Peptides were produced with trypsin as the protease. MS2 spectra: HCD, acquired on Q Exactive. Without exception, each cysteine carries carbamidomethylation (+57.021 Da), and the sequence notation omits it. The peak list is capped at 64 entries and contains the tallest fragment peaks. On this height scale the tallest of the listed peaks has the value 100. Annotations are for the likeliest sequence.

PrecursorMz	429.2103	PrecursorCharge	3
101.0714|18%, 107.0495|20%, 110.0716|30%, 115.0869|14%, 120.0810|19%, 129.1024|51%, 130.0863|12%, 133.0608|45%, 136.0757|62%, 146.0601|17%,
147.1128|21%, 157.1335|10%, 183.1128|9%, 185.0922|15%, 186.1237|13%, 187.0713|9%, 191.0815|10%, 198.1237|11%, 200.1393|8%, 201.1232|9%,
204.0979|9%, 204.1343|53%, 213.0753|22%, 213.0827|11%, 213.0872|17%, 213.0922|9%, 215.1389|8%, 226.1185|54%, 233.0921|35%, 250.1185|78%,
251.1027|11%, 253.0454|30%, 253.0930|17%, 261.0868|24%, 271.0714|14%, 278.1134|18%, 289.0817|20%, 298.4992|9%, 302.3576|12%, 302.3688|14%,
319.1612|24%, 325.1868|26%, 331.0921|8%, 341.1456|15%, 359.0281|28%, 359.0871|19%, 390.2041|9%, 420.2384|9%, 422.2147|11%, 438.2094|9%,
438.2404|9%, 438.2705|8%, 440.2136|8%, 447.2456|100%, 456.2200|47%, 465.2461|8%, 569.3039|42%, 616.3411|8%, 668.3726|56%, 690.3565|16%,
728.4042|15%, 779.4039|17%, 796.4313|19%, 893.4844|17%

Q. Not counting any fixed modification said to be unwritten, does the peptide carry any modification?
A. No, none to report.

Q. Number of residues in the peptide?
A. Number of residues: 11.

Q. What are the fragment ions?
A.
mz,ion
147.1128,y(1)
204.1343,y(2)
319.1612,y(3)
456.2200,y(4)
569.3039,y(5)
668.3726,y(6)
796.4313,y(7)
893.4844,y(8)
447.2456,y(8)++
298.4992,y(8)+++
278.1134,b(2)
129.1024,y(1)-H2O
130.0863,y(1)-NH3
186.1237,y(2)-H2O
438.2094,y(4)-H2O
779.4039,y(7)-NH3
390.2041,y(7)-NH3++
438.2404,y(8)-H2O++
261.0868,b(2)-NH3
250.1185,a(2)
185.0922,internal DP-CO
198.1237,internal PQ-CO
213.0872,internal DP
226.1185,internal PQ
253.0930,internal HD
325.1868,internal PQV
341.1456,internal DPQ
438.2705,internal PQVI
440.2136,internal DPQV
465.2461,internal VIHD
690.3565,internal PQVIHD
101.0714,Imm-Q
110.0716,Imm-H
136.0757,Imm-Y

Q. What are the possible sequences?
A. NYDPQVIHDGK
Match probability: 99%